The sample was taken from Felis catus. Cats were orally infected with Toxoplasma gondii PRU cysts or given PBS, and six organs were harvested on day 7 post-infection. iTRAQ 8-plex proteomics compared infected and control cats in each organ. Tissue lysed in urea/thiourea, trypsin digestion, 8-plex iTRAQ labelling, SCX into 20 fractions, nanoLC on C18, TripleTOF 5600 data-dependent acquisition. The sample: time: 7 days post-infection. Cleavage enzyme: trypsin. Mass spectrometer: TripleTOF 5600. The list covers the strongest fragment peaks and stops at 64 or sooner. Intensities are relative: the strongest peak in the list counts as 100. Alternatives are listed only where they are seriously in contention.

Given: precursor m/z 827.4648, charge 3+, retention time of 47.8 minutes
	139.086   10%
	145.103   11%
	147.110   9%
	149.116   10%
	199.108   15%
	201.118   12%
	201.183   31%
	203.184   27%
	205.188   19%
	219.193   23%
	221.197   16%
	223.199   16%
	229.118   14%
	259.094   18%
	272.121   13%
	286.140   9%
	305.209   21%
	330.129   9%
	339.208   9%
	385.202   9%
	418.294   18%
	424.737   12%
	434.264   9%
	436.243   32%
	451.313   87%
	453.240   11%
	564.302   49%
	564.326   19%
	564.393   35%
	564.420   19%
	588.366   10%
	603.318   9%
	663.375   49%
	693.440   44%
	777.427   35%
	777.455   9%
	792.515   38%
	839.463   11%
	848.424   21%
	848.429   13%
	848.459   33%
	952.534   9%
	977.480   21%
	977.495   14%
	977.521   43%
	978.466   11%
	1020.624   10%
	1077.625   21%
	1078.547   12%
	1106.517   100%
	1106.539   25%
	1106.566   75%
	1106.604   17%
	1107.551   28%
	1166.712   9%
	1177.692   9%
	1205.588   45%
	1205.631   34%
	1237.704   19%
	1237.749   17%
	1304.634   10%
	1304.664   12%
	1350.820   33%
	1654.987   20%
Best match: [+304.2054]-MQVNAEEVVVGDLVEIK[+304.2054]
Confidence: 99%
Chemical formula: C95[13C]14H186N26[15N]2O34S
Monoisotopic mass: 2479.3817 Da
Precursor mass error: -3.7 ppm
Share of listed intensity explained: 42%
Cleavages seen: 15 of 16
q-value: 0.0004
Order taken from the database: D12-L13
Ions assigned: int. VGD 272.121, int. GDL 286.140, intact tag 305.209, int. AEE 330.129, b1 436.243, y1 451.313, b2 564.302, y2 564.393, b3 663.375, y3 693.440, b4 777.427, y4 792.515, b5 848.459, b6 977.495, y6 1020.624, y7 1077.625, a7 1078.547, b7 1106.539, b7 13C 1107.551, b8 1205.631, b9 1304.664